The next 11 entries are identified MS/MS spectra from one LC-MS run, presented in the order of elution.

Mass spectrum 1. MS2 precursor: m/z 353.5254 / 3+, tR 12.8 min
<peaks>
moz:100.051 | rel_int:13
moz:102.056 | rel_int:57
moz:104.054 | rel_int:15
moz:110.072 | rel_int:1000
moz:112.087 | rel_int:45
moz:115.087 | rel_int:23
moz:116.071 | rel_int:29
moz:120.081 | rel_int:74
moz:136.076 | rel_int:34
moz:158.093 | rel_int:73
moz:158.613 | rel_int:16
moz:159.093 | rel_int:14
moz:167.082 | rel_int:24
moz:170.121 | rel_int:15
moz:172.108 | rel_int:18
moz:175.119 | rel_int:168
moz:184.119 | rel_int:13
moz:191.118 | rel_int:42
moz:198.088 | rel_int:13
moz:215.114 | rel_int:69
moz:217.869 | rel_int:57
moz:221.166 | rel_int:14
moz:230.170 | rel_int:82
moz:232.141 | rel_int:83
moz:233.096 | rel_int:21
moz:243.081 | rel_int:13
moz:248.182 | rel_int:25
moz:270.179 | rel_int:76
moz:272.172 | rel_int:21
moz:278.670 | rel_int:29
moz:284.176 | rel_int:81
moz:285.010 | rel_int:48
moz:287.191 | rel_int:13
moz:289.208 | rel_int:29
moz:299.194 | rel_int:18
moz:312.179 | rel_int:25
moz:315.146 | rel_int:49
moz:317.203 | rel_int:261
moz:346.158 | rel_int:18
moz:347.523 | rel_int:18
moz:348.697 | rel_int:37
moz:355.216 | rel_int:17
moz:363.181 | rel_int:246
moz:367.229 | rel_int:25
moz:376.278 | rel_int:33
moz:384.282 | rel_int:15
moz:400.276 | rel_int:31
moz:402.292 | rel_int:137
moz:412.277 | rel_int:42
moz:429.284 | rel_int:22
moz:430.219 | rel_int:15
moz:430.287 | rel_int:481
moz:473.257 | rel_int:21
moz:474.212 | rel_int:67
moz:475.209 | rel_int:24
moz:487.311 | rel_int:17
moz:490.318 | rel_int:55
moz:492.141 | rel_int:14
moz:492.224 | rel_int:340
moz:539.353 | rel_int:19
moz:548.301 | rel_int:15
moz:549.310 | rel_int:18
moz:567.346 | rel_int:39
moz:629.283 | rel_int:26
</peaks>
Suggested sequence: (tmt)-SLHEMGR, firm, 99%
What each peak is: {"Imm-E": 102.056, "Imm-M": 104.054, "Imm-H": 110.072, "Imm-R-NH3": 112.087, "y(1)-NH3": 158.093, "y(1)": 175.119, "y(2)-NH3": 215.114, "tag ion": 230.170, "y(2)": 232.141, "b(3)^2": 284.176, "a(1)": 289.208, "y(5)^2": 315.146, "b(1)": 317.203, "y(3)-NH3": 346.158, "precursor-H2O^3": 347.523, "b(4)^2": 348.697, "y(3)": 363.181, "a(2)": 402.292, "b(2)-H2O": 412.277, "b(2)": 430.287, "y(4)-H2O": 474.212, "y(4)": 492.224, "a(3)": 539.353, "b(3)": 567.346, "y(5)": 629.283}

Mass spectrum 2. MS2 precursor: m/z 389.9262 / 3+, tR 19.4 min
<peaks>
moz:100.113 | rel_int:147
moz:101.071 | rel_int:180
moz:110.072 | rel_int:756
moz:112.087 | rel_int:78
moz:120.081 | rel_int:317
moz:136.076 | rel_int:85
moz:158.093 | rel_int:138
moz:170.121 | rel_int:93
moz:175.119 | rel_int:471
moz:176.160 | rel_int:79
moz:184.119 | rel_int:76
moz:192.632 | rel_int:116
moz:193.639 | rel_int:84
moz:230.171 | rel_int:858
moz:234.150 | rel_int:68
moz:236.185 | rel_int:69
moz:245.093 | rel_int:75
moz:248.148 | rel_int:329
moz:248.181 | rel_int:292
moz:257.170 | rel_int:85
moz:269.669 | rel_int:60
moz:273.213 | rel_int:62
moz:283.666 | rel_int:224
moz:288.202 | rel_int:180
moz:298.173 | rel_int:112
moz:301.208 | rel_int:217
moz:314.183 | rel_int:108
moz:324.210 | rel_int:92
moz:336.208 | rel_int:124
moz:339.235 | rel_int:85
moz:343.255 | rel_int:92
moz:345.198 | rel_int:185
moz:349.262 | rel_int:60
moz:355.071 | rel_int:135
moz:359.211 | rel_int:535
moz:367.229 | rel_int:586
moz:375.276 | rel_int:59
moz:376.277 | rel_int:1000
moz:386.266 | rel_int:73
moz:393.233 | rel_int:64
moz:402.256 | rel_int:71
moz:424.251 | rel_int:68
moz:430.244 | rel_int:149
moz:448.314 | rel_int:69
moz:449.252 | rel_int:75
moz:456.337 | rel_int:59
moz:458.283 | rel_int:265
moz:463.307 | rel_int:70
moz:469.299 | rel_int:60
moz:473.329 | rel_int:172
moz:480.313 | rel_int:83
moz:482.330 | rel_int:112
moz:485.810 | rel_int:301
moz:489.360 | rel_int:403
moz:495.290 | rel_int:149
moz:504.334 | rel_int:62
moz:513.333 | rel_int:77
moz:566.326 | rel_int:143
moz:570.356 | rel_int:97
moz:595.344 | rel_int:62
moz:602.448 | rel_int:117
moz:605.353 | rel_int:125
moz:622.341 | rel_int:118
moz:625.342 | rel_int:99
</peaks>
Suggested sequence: (tmt)-AGHALIK(tmt), firm, 98%
What each peak is: {"Imm-H": 110.072, "tag ion": 230.171, "b(3)^2": 248.148, "a(1)": 273.213, "b(4)^2": 283.666, "b(1)": 301.208, "y(1)": 376.277, "y(2)": 489.360, "b(3)": 495.290, "b(4)": 566.326, "y(3)": 602.448}

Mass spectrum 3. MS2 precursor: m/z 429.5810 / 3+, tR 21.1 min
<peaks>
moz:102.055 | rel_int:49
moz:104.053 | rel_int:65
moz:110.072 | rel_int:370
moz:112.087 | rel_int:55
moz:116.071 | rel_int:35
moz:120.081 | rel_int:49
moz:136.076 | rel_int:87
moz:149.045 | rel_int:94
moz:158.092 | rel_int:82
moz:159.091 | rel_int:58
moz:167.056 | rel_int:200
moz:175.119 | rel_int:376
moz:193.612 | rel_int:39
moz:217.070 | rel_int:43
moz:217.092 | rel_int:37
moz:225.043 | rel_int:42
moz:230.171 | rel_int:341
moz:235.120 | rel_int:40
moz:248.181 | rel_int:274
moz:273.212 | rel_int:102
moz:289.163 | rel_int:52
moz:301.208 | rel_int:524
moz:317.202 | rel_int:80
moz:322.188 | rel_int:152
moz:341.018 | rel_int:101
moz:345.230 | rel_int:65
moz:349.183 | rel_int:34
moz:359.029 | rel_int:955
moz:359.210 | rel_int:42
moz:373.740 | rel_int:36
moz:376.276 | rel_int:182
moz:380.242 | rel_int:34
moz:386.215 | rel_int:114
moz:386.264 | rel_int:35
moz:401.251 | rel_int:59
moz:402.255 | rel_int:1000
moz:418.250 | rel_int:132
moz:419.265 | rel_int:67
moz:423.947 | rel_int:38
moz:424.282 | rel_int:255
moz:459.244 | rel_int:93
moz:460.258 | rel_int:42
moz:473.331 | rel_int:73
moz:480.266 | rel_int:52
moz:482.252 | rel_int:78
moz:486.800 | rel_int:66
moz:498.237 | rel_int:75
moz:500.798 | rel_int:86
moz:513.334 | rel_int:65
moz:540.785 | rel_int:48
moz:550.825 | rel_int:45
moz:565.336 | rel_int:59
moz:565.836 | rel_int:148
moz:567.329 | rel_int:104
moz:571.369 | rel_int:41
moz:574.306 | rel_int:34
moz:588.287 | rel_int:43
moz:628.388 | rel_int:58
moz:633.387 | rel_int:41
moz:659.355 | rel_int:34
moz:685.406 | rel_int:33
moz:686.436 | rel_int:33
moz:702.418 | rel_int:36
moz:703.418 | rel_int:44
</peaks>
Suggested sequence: (tmt)-STPLTATPGGR, good, 90%
What each peak is: {"Imm-R-NH3": 112.087, "y(1)-NH3": 158.092, "y(1)": 175.119, "y(4)^2": 193.612, "tag ion": 230.171, "y(3)": 289.163, "b(1)": 317.202, "y(4)": 386.215, "b(2)": 418.250, "b(4)": 628.388, "y(7)": 659.355}

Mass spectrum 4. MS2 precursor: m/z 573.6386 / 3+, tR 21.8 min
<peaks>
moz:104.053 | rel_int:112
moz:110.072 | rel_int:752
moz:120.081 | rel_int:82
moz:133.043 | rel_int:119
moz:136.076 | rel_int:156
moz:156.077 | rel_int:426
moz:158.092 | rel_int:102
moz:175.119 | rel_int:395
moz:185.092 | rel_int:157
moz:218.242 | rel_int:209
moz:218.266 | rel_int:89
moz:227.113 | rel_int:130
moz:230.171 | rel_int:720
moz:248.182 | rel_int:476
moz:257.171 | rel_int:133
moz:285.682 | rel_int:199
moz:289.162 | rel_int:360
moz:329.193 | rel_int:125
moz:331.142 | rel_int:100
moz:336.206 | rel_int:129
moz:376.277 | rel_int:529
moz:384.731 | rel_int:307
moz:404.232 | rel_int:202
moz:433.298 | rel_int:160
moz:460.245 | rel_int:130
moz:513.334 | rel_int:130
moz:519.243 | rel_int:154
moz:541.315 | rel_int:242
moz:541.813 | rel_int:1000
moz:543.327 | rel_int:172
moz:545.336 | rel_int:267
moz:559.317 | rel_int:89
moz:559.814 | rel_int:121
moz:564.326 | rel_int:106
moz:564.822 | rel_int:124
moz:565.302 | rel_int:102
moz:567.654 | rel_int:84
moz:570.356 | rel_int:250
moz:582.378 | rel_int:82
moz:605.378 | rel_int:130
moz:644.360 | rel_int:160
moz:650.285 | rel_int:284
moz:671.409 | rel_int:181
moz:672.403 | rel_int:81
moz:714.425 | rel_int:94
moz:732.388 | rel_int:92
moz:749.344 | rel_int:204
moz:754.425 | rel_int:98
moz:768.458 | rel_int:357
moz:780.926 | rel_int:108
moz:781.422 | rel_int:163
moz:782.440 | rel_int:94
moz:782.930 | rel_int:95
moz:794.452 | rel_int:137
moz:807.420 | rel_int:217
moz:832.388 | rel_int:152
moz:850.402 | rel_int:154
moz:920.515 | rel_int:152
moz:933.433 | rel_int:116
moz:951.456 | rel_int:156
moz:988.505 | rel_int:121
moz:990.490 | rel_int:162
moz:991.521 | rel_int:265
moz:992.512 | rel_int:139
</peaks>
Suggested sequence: (tmt)-EC(cam)MVTTPTGHK(tmt), firm, 99%
What each peak is: {"Imm-M": 104.053, "Imm-H": 110.072, "Imm-C(cam)": 133.043, "tag ion": 230.171, "y(2)^2": 257.171, "y(3)^2": 285.682, "y(4)^2": 336.206, "y(1)": 376.277, "y(5)^2": 384.731, "y(2)": 513.334, "b(2)": 519.243, "y(3)": 570.356, "b(3)": 650.285, "y(4)": 671.409, "b(4)": 749.344, "y(5)": 768.458, "b(5)-H2O": 832.388, "b(5)": 850.402, "b(6)-H2O": 933.433, "b(6)": 951.456}

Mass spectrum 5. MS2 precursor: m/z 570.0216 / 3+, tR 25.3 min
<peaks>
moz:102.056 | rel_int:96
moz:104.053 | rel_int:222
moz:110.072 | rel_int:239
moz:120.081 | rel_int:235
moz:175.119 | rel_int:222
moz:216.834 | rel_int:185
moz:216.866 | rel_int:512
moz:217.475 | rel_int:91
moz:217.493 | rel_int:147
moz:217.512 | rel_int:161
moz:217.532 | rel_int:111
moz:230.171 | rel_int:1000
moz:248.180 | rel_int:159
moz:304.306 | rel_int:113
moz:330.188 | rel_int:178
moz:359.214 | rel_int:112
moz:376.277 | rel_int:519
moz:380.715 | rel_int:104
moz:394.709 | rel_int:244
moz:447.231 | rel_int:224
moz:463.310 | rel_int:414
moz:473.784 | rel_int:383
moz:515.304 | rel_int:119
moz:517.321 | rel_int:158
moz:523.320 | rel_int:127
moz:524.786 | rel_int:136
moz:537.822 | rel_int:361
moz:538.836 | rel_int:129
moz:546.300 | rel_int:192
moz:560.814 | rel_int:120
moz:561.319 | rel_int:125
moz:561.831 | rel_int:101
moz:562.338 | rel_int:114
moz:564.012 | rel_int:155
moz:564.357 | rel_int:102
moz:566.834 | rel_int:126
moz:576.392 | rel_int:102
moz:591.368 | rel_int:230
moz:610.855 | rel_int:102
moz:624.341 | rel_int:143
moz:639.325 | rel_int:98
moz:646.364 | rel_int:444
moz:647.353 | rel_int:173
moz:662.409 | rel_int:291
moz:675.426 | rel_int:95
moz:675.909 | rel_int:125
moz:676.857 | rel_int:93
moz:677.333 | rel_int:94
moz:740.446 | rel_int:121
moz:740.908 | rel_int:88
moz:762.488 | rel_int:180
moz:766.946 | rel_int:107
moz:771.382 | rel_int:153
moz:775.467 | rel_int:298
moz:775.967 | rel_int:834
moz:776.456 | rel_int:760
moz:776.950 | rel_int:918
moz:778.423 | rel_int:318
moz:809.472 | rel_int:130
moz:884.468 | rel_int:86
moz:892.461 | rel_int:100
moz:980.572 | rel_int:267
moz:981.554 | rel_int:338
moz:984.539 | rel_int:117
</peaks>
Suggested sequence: (tmt)-EK(tmt)TEVSSLK(tmt), good, 85%
What each peak is: {"Imm-E": 102.056, "tag ion": 230.171, "b(1)": 359.214, "y(1)": 376.277, "b(4)^2": 473.784, "b(5)^2": 523.320, "precursor-H2O^3": 564.012, "b(6)^2": 566.834, "y(3)": 576.392, "y(8)^2": 675.426, "y(5)": 762.488}

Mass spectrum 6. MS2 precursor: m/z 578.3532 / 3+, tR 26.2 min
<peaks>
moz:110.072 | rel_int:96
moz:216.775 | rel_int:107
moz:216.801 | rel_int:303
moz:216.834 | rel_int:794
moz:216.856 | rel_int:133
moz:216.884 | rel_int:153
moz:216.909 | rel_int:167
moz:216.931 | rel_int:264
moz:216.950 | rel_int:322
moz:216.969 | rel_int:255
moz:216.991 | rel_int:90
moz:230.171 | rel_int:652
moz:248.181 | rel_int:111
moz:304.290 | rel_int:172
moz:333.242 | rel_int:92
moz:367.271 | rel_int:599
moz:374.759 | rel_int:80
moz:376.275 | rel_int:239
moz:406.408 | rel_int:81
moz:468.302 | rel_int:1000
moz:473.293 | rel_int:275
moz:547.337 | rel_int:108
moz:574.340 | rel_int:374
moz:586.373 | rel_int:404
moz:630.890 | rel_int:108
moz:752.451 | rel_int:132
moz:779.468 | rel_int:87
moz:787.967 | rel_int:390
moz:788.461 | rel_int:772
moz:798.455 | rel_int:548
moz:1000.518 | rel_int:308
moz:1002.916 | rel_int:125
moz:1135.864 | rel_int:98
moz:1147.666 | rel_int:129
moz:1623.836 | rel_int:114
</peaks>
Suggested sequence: (tmt)-GSVLPDSDK(tmt)K(tmt), firm, 99%
What each peak is: {"tag ion": 230.171, "y(2)^2": 367.271, "y(1)": 376.275, "y(4)^2": 468.302, "b(3)": 473.293, "y(6)^2": 574.340, "b(4)": 586.373, "y(7)^2": 630.890, "b(6)": 798.455, "b(8)": 1000.518, "y(6)": 1147.666}

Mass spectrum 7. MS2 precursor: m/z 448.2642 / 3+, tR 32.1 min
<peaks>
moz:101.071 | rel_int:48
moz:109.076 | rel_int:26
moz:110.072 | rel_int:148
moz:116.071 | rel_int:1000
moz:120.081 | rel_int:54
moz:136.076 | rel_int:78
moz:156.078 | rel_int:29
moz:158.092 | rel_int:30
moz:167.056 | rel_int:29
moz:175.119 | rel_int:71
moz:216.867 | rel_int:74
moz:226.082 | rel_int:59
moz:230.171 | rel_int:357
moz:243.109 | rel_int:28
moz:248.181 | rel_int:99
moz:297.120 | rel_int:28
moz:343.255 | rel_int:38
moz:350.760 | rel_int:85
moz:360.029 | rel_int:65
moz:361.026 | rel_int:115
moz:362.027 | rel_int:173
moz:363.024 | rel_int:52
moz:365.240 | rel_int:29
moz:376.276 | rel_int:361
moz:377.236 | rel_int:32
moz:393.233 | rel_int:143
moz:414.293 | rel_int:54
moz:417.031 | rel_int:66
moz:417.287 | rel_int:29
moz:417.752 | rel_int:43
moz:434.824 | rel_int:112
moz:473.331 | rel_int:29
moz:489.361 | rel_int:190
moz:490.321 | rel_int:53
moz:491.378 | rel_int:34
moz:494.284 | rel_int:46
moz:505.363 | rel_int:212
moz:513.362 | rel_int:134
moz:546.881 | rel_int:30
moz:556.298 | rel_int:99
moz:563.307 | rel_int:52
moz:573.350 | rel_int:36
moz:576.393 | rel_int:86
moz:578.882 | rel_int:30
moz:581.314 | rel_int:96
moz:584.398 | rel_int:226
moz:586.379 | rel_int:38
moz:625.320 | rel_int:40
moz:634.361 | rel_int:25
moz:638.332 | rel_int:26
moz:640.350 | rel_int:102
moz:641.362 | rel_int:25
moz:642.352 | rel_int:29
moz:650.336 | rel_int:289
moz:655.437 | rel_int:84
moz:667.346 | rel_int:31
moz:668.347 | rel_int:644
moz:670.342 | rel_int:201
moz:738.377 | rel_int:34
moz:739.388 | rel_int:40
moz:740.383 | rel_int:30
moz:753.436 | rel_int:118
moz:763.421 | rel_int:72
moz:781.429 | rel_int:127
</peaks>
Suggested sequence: (tmt)-YYNPSLK(tmt), firm, 99%
What each peak is: {"Imm-Y": 136.076, "tag ion": 230.171, "a(1)": 365.240, "y(1)": 376.276, "b(1)": 393.233, "y(2)": 489.361, "b(2)": 556.298, "y(3)": 576.393, "a(3)": 642.352, "y(4)-H2O": 655.437, "b(3)": 670.342}

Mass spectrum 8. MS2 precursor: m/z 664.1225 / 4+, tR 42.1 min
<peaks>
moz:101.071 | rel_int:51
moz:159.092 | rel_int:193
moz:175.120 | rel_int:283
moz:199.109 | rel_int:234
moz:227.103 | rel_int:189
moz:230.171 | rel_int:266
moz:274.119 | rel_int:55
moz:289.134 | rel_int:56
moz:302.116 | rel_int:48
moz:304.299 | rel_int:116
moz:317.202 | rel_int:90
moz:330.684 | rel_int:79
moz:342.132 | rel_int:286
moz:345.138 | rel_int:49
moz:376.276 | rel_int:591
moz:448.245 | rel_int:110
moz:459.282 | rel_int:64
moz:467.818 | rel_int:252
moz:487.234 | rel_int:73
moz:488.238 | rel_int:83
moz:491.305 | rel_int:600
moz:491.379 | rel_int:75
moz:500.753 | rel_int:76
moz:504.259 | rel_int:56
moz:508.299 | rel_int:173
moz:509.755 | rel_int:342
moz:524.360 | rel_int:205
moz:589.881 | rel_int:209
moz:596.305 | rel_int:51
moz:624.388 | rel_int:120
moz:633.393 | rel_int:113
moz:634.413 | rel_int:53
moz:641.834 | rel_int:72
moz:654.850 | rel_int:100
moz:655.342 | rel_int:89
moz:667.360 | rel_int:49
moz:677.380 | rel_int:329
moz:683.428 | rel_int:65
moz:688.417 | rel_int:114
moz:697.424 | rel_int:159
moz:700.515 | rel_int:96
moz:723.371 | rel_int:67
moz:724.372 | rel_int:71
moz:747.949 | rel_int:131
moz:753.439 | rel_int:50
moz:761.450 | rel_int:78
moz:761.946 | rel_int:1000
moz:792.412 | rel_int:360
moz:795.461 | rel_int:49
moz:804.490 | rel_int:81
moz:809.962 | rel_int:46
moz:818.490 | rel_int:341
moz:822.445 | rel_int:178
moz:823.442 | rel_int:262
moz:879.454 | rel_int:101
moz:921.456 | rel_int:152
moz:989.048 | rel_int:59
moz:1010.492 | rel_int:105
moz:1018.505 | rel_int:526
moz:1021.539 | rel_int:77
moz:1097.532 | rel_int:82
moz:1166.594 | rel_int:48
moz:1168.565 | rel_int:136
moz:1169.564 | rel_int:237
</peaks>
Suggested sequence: (tmt)-IK(tmt)PHLMSQELPEDWDK(tmt), firm, 99%
What each peak is: {"Imm-Q": 101.071, "Imm-W": 159.092, "int. PE-CO": 199.109, "int. PE": 227.103, "tag ion": 230.171, "int. DW-CO": 274.119, "int. DW": 302.116, "y(3)-NH3^2": 330.684, "int. PED": 342.132, "y(1)": 376.276, "b(4)^2": 467.818, "y(2)": 491.305, "y(6)-H2O^2": 500.753, "b(9)^3": 508.299, "y(6)^2": 509.755, "b(5)^2": 524.360, "b(6)^2": 589.881, "b(7)-H2O^2": 624.388, "b(7)^2": 633.393, "y(3)": 677.380, "b(8)-H2O^2": 688.417, "b(8)^2": 697.424, "b(2)": 700.515, "b(9)-NH3^2": 753.439, "b(9)^2": 761.946, "y(4)": 792.412, "b(10)^2": 818.490, "y(5)": 921.456, "b(13)^2": 989.048, "y(6)": 1018.505}

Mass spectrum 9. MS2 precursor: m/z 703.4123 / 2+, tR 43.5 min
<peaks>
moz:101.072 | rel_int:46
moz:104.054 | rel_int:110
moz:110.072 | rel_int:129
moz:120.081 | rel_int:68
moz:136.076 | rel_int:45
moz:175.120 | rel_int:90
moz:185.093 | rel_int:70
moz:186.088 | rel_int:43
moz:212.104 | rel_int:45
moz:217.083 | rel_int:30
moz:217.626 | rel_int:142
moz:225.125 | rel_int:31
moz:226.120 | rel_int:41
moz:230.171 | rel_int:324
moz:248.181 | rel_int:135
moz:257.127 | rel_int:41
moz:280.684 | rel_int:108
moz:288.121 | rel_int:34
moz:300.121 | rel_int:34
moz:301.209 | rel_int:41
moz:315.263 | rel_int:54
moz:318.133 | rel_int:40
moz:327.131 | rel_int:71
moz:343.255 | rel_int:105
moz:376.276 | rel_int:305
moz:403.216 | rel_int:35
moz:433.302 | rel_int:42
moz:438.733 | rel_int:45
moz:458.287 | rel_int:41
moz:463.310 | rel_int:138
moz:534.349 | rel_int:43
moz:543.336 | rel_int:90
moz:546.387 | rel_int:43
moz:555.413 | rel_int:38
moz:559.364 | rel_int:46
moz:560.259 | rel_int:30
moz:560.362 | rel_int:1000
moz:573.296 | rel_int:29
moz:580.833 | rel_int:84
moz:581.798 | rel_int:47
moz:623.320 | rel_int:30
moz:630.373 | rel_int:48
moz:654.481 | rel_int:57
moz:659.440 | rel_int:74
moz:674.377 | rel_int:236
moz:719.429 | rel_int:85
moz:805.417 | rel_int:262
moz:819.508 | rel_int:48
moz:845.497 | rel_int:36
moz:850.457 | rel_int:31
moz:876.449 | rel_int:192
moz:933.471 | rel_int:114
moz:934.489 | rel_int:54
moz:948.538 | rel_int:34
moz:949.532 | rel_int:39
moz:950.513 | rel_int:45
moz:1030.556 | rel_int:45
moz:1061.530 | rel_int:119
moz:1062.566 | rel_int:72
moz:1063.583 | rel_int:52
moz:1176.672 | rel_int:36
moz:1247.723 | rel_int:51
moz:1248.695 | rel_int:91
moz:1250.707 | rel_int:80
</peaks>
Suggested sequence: (tmt)-LDNVMLDK(tmt), good, 90%
What each peak is: {"Imm-M": 104.054, "tag ion": 230.171, "a(1)": 315.263, "b(1)": 343.255, "y(1)": 376.276, "b(2)": 458.287, "y(6)": 948.538, "b(7)": 1030.556, "y(7)": 1063.583}
Probably co-isolated: (tmt)-ALEMMAGQTTDAVPSK(tmt) (3+, m/z 703.38): y(2) 463.310, b(3) 543.336, y(3) 560.362, b(4) 674.377, b(5) 805.417, y(6) 845.497

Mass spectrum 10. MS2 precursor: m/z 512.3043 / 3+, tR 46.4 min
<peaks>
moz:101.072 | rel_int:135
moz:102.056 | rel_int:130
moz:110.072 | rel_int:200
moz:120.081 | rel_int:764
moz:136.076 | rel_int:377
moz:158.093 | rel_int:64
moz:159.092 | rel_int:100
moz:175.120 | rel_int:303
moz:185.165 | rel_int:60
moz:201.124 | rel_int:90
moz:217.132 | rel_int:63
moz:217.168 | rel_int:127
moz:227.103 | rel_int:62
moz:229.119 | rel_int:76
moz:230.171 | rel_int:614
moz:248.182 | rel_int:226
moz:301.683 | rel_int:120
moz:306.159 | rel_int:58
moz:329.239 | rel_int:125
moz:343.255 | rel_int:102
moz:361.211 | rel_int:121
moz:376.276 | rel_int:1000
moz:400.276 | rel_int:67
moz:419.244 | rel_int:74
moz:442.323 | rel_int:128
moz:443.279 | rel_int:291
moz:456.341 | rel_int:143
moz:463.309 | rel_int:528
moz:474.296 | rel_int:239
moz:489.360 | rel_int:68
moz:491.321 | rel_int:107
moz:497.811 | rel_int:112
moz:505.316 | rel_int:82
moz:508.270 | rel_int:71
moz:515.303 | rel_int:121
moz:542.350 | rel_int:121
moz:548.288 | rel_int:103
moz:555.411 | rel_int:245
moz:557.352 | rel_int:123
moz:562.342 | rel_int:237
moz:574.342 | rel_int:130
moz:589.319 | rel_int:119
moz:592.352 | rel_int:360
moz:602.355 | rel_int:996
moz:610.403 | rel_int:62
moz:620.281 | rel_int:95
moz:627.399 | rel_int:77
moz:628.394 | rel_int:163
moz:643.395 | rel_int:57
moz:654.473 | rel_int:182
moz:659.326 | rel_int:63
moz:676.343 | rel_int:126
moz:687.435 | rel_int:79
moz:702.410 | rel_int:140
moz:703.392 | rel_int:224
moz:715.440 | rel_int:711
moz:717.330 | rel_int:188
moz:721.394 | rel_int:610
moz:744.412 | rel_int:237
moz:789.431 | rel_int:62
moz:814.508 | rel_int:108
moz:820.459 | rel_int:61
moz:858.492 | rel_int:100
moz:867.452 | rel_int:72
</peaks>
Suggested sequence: (tmt)-MLQLVEESK(tmt), firm, 99%
What each peak is: {"Imm-Q": 101.072, "Imm-E": 102.056, "tag ion": 230.171, "b(1)": 361.211, "y(1)": 376.276, "y(2)": 463.309, "b(2)": 474.296, "y(3)-H2O": 574.342, "y(3)": 592.352, "b(3)": 602.355, "b(4)": 715.440, "y(4)": 721.394, "b(5)": 814.508, "y(5)": 820.459}

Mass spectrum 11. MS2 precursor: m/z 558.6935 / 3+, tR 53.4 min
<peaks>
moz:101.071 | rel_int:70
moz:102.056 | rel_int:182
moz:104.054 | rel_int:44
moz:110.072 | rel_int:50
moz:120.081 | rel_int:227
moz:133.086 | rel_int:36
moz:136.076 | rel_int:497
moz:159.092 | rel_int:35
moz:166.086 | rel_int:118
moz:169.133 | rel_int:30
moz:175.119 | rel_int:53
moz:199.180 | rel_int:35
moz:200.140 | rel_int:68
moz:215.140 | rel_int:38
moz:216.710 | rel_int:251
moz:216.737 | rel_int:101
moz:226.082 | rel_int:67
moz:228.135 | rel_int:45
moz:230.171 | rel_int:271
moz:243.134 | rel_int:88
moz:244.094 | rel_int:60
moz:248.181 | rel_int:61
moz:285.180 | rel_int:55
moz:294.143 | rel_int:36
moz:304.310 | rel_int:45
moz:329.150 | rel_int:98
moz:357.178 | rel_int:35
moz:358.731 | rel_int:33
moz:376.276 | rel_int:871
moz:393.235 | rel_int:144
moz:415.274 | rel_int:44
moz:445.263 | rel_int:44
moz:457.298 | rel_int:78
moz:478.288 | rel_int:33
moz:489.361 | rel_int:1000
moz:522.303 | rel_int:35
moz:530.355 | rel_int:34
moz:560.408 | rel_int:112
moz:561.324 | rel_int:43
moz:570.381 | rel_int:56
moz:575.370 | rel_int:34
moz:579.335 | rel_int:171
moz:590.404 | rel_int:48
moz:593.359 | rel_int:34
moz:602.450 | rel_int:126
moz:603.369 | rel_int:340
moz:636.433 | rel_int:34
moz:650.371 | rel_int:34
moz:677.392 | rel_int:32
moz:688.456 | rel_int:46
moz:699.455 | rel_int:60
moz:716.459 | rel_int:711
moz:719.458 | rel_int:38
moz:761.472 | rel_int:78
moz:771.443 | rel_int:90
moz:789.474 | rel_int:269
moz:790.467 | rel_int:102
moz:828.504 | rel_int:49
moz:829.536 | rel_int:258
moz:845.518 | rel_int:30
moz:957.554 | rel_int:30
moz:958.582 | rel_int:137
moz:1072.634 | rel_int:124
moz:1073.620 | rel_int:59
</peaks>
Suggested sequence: (tmt)-YPLLLENIIK(tmt), firm, 99%
What each peak is: {"Imm-E": 102.056, "Imm-Y": 136.076, "int. NI-CO": 200.140, "int. LE-CO": 215.140, "int. EN-H2O": 226.082, "int. NI": 228.135, "tag ion": 230.171, "int. LE": 243.134, "int. EN": 244.094, "int. LEN": 357.178, "y(1)": 376.276, "b(1)": 393.235, "y(2)": 489.361, "a(3)": 575.370, "y(3)": 602.450, "b(3)": 603.369, "a(4)": 688.456, "y(4)-NH3": 699.455, "b(4)": 716.459, "y(5)-NH3": 828.504, "b(5)": 829.536, "y(5)": 845.518, "b(6)": 958.582, "b(7)": 1072.634}

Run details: The sample originates from Rattus norvegicus. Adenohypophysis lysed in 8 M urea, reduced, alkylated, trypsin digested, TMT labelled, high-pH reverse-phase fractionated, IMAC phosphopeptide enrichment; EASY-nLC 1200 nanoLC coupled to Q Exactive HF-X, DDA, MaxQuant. Experimental condition: material: adenohypophysis; multiplexed conditions: negative control and GnRH (gonadorelin) treated. The digest was prepared with trypsin. Frag. method: HCD.